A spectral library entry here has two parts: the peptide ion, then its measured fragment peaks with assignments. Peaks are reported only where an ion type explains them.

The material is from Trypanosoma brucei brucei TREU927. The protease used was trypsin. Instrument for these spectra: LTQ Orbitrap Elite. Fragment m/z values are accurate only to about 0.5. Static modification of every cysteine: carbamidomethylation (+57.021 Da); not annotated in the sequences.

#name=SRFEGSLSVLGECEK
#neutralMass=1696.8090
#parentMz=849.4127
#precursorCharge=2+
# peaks
1076.64 Th / 100 (b10)
622.26 Th / 81 (y5)
735.35 Th / 66 (y6)
1262.84 Th / 59 (b12)
963.50 Th / 54 (b9)
520.26 Th / 38 (b4)
921.42 Th / 32 (y8)
1263.79 Th / 31 (b12+i)
777.47 Th / 31 (b7)
1178.63 Th / 31 (y11)
1077.65 Th / 31 (b10+i)
436.19 Th / 29 (y3)
935.54 Th / 28 (a9)
1133.62 Th / 27 (b11)
964.60 Th / 26 (b9+i)
834.57 Th / 26 (y7)
864.44 Th / 24 (b8)
840.43 Th / 23 (parent-H2O^2)
547.30 Th / 19 (y4-H2O)
623.24 Th / 18 (y5+i)
1551.71 Th / 17 (b14)
1048.55 Th / 16 (a10)
1034.44 Th / 16 (y9)
1134.70 Th / 15 (b11+i)
835.66 Th / 15 (y7+i)
736.38 Th / 14 (y6+i)
//
Confidence: 99%

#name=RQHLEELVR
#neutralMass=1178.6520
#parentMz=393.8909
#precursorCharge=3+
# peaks
422.26 Th / 100 (b3)
332.80 Th / 76 (b5^2)
516.36 Th / 69 (y4)
645.43 Th / 59 (y5)
379.93 Th / 40 (y6^2)
268.24 Th / 31 (b4^2)
453.95 Th / 18 (b7^2)
423.26 Th / 17 (b3+i)
211.64 Th / 16 (b3^2)
646.48 Th / 11 (y5+i)
448.40 Th / 10 (y7^2)
274.22 Th / 9 (y2)
175.14 Th / 8 (y1)
285.19 Th / 7 (b2)
535.46 Th / 7 (b4)
397.53 Th / 4 (b6^2)
//
Confidence: 99%

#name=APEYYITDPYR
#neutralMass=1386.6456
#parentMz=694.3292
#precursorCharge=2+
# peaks
435.29 Th / 100 (y3)
764.45 Th / 61 (y6)
927.58 Th / 54 (y7)
651.38 Th / 47 (y5)
659.02 Th / 46 (y10^2)
953.52 Th / 44 (b8)
1090.65 Th / 28 (y8)
624.34 Th / 25 (b5)
550.32 Th / 24 (y4)
737.38 Th / 20 (b6)
928.61 Th / 18 (y7+i)
685.22 Th / 17 (parent-H2O^2)
765.51 Th / 15 (y6+i)
954.62 Th / 14 (b8+i)
433.22 Th / 14 (a4)
596.29 Th / 12 (a5)
1091.71 Th / 11 (y8+i)
652.41 Th / 11 (y5+i)
298.21 Th / 11 (b3)
1219.68 Th / 10 (y9)
461.24 Th / 10 (b4)
436.32 Th / 9 (y3+i)
838.48 Th / 7 (b7)
551.41 Th / 6 (y4+i)
1220.71 Th / 6 (y9+i)
709.50 Th / 6 (a6)
820.45 Th / 5 (b7-H2O)
935.55 Th / 5 (b8-H2O)
738.51 Th / 5 (b6+i)
//
Confidence: 99%

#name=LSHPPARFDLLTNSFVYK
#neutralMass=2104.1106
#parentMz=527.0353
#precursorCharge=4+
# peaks
514.29 Th / 100 (b5-H2O)
511.63 Th / 66 (b9^2)
624.42 Th / 59 (b11^2)
568.03 Th / 47 (b10^2)
515.18 Th / 28 (b5-H2O+i)
674.84 Th / 20 (b12^2)
787.53 Th / 19 (y13^2)
757.42 Th / 18 (y6)
409.29 Th / 11 (y3)
//
Confidence: 99%

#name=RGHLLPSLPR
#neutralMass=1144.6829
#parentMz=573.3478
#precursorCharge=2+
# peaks
874.61 Th / 100 (b8)
255.11 Th / 91 (y2-NH3)
989.62 Th / 62 (y9)
549.40 Th / 48 (a5)
932.61 Th / 46 (y8)
846.58 Th / 43 (a8)
197.11 Th / 40 (b2-NH3)
875.57 Th / 38 (b8+i)
990.63 Th / 37 (y9+i)
272.13 Th / 36 (y2)
682.45 Th / 34 (y6)
795.55 Th / 33 (y7)
552.36 Th / 30 (y5-NH3)
464.28 Th / 28 (b4)
577.39 Th / 27 (b5)
761.56 Th / 25 (b7)
560.41 Th / 22 (b5-NH3)
933.64 Th / 22 (y8+i)
175.05 Th / 21 (y1)
857.58 Th / 15 (b8-NH3)
//
Confidence: 99%